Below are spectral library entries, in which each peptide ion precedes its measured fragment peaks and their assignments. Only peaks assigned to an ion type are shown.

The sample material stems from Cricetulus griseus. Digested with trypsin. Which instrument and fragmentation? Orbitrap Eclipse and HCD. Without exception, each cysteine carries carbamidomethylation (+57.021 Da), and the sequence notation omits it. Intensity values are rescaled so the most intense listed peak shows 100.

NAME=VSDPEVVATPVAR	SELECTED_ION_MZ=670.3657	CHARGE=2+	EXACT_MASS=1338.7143
Mass & I (%) & Annotation \\
169.0976 & 100 & b2-H2O \\
187.1082 & 9 & b2 \\
284.1251 & 18 & b3-H2O \\
302.1358 & 9 & b3 \\
442.2788 & 21 & y4 \\
510.2215 & 13 & b5-H2O \\
510.7973 & 8 & y10-H2O^2 \\
519.8028 & 45 & y10^2 \\
528.2322 & 55 & b5 \\
543.3273 & 24 & y5 \\
614.3642 & 63 & y6 \\
627.3007 & 14 & b6 \\
713.4328 & 89 & y7 \\
812.5012 & 42 & y8 \\
941.5446 & 15 & y9 \\
1038.5968 & 30 & y10 \\
Match probability: 99%

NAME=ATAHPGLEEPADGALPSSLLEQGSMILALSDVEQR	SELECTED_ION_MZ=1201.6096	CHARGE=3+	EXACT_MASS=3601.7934
Mass & I (%) & Annotation \\
175.1190 & 24 & y1 \\
284.1249 & 5 & int(PAD) \\
303.1781 & 22 & y2 \\
381.1884 & 6 & b4 \\
385.2098 & 10 & int(LPSS) \\
432.2207 & 19 & y3 \\
498.2930 & 11 & int(PSSLL) \\
531.2900 & 23 & y4 \\
623.7909 & 7 & b13^2 \\
627.3362 & 12 & int(PSSLLE) \\
646.3166 & 22 & y5 \\
650.3010 & 7 & b14-H2O^2 \\
659.3086 & 14 & b14^2 \\
733.3486 & 58 & y6 \\
777.3906 & 8 & b8 \\
846.4324 & 52 & y7 \\
851.4096 & 7 & b18^2 \\
898.9456 & 7 & b19-H2O^2 \\
899.4474 & 10 & b19-H2O^2 13C \\
906.4330 & 25 & b9 \\
917.4700 & 73 & y8 \\
1029.0149 & 6 & b21^2 \\
1030.5541 & 66 & y9 \\
1074.5200 & 7 & b11 \\
1078.5532 & 7 & y20-NH3^2 \\
1087.0614 & 9 & y20^2 \\
1121.5515 & 7 & b23^2 \\
1143.6351 & 38 & y10 \\
1156.0664 & 6 & b24-H2O^2 \\
1189.5496 & 23 & b12 \\
1222.0857 & 7 & b25-NH3^2 \\
1246.5602 & 7 & b13 \\
1274.6731 & 17 & y11 \\
1317.6097 & 33 & b14 \\
1361.7084 & 19 & y12 \\
1402.6975 & 9 & a15 \\
1412.6807 & 7 & b15-H2O \\
1418.7308 & 44 & y13 \\
1430.6919 & 100 & b15 \\
1529.7703 & 8 & y14-NH3 \\
1546.7899 & 21 & y14 \\
1657.8260 & 6 & y15-H2O \\
1675.8317 & 20 & y15 \\
1676.8312 & 23 & y15 13C \\
1788.9133 & 16 & y16 \\
1814.8993 & 7 & b19 \\
1927.9745 & 6 & b20 \\
1928.9749 & 8 & b20 13C \\
Match probability: 99%